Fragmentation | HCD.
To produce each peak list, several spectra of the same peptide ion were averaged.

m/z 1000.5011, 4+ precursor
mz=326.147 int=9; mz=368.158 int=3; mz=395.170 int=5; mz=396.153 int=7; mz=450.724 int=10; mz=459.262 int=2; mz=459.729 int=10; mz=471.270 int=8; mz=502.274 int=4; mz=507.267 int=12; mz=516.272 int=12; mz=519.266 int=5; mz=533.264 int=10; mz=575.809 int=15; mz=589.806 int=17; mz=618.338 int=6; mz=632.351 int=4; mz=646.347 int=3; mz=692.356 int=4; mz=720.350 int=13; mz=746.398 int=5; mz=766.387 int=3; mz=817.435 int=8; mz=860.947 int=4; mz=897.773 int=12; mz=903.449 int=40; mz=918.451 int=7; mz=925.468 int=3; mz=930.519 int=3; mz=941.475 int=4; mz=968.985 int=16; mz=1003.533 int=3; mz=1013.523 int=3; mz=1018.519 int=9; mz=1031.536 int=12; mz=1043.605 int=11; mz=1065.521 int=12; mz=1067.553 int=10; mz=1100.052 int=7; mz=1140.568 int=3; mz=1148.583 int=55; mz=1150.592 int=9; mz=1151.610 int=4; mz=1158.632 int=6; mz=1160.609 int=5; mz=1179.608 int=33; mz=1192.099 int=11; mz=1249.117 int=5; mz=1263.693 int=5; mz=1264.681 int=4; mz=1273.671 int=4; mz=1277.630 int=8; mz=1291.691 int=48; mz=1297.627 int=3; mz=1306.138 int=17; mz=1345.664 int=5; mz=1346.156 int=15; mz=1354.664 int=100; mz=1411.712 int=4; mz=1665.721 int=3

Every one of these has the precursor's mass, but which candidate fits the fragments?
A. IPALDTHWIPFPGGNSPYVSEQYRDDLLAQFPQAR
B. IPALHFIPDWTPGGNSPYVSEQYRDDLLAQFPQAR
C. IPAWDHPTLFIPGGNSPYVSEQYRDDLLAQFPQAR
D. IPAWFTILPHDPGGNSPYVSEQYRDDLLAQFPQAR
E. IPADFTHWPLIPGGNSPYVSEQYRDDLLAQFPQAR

C = IPAWDHPTLFIPGGNSPYVSEQYRDDLLAQFPQAR. Matched b and y ions: 22 for A, 22 for B, 28 for C, 22 for D and 25 for E.

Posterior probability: 0.99
Peak identities: 326.15 internal PGGN, 450.72 b8-H2O^2+, 459.26 internal PTLF, 459.73 b8^2+, 471.27 y4, 507.27 b9-H2O^2+, 516.27 b9^2+, 589.81 b10^2+, 618.34 y5, 646.35 b11^2+, 692.36 a6, 720.35 b6, 746.40 y6, 817.44 y7, 860.95 y14^2+, 903.45 y24^3+, 918.45 b8, 925.47 y15^2+, 930.52 y8, 968.99 y16^2+, 1003.53 a9, 1013.52 b9-H2O, 1018.52 y17^2+, 1031.54 b9, 1043.61 y9, 1100.05 y18^2+, 1148.58 y19^2+, 1158.63 y10, 1192.10 y20^2+, 1249.12 y21^2+, 1263.69 a11, 1264.68 a11 isotope, 1273.67 y11, 1277.63 y22^2+, 1291.69 b11, 1297.63 y23-NH3^2+, 1306.14 y23^2+, 1345.66 y24-H2O^2+, 1346.16 y24-NH3^2+, 1354.66 y24^2+